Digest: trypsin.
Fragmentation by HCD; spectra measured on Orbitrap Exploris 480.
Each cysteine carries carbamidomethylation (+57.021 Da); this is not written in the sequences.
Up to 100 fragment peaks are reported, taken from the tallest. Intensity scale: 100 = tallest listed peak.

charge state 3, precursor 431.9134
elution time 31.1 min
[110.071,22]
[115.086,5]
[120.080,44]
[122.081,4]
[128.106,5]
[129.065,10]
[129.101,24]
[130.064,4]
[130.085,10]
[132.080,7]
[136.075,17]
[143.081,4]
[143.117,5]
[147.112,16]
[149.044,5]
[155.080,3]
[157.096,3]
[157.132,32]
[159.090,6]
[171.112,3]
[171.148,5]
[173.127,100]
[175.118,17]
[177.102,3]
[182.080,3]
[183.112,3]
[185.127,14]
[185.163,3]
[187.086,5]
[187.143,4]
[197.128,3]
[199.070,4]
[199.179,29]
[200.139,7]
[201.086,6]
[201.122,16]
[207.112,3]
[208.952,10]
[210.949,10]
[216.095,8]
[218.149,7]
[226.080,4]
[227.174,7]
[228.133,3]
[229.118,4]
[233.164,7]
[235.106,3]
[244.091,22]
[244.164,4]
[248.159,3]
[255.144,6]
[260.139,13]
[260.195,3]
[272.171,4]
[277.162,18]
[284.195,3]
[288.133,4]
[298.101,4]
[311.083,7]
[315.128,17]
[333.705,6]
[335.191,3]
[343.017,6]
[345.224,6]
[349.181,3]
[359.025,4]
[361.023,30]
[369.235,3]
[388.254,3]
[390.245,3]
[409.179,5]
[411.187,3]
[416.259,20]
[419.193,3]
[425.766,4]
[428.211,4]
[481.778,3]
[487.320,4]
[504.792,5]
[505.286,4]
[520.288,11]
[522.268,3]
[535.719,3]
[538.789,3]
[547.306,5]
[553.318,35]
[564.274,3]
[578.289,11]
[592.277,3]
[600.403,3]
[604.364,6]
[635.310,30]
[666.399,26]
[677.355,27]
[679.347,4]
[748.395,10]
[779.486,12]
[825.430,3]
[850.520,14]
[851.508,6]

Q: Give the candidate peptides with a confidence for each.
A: SLNEALIHAGIR (99%)

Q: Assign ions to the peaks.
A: 175.118 (y1), 345.224 (y3), 416.259 (y4), 553.318 (y5), 277.162 (y5^2+), 666.399 (y6), 333.705 (y6^2+), 779.486 (y7), 390.245 (y7^2+), 850.520 (y8), 425.766 (y8^2+), 547.306 (y10^2+), 201.122 (b2), 538.789 (y10-NH3^2+), 183.112 (b2-H2O), 173.127 (a2), 315.128 (int. NEA), 428.211 (int. LNEA), 110.071 (imm. H)

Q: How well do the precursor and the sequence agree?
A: Theoretical m/z 431.9140; mass error -1.3 ppm.

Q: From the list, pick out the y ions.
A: y1, y3, y4, y5, y6, y7, y8 and y10.